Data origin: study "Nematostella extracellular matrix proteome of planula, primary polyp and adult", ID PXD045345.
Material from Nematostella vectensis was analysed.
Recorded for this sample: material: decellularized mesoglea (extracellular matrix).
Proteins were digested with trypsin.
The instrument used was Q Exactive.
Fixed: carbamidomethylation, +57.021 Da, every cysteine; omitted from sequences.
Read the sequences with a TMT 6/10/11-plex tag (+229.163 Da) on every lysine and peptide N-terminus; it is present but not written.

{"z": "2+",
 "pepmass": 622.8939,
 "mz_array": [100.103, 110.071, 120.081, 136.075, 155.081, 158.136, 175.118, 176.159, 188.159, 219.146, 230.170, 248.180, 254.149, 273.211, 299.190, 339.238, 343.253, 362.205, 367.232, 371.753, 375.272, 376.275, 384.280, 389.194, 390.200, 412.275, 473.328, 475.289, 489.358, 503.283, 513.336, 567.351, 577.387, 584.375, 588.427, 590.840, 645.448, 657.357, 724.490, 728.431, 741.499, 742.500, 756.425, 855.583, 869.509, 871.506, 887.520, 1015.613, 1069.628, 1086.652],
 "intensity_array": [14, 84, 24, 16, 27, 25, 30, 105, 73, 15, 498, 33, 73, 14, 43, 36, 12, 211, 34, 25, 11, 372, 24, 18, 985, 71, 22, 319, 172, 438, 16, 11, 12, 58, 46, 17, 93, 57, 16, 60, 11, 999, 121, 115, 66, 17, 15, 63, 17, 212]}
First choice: CIPGVIK, almost certain
Mods: only the fixed ones | Formula: C51[13C]8H103N11[15N]2O13S | Mass error: +0.4 ppm | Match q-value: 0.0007 | Protein: Dedicator of cytokinesis protein 7 (NEMVEDRAFT_v1g241086, A7RW14) | Protein positions: 543-549 | Protein's organism: Nematostella vectensis | Observed mass: 1243.773 Da | Residues the ladder does not order: none
Peak identities: internal PG (155.081); cleaved tag (230.170); internal PGV (254.149); a1 (362.205); internal IPGV (367.232); y5 2+ (371.753); y1 (376.275); b1 (390.200); a2 (475.289); y2 (489.358); b2 (503.283); y3 (588.427); y4 (645.448); b4 (657.357); a5 (728.431); y5 (742.500); b5 (756.425); y6 (855.583); b6 (869.509)